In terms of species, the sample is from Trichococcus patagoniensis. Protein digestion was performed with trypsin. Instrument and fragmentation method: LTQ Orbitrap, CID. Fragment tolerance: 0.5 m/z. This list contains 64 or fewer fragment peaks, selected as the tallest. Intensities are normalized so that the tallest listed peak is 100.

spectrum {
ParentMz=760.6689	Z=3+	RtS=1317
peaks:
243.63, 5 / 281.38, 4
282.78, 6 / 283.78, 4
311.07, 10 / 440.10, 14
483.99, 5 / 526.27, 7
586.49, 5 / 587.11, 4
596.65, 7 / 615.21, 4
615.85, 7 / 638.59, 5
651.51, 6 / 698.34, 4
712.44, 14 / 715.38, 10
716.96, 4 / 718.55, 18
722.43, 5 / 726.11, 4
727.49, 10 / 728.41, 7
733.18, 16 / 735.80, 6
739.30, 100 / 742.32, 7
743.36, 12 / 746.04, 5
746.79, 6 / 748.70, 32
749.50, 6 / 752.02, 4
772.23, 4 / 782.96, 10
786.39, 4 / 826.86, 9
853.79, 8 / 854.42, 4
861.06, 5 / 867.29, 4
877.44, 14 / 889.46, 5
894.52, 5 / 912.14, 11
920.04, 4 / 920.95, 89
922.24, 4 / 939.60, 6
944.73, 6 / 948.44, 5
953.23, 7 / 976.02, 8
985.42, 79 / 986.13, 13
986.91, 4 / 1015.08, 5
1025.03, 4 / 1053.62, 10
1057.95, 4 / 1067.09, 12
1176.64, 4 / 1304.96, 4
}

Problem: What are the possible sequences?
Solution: M(ox)YESTM(ox)QFGAEHVYGDVKR - very likely

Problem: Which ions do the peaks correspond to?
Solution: 311.07 = b2; 440.10 = b3; 615.85 = y11(2+); 772.23 = b13(2+); 826.86 = y14(2+); 853.79 = b14(2+); 877.44 = y15(2+); 912.14 = y16-18(2+); 920.95 = y16(2+); 985.42 = y17(2+); 1053.62 = b18(2+); 1067.09 = y18(2+)

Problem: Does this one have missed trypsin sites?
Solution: Missed after K18; count 1.

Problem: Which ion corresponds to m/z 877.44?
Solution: Identity of m/z 877.44: y15(2+) - the last 15 residues (TMQFGAEHVYGDVKR), charge 2+.

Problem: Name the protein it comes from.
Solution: Thioredoxin reductase (C8U37_106132, A0A2T5IMF8), residues 69 to 87.

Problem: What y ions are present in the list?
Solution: y11, y14, y15, y16, y17 and y18.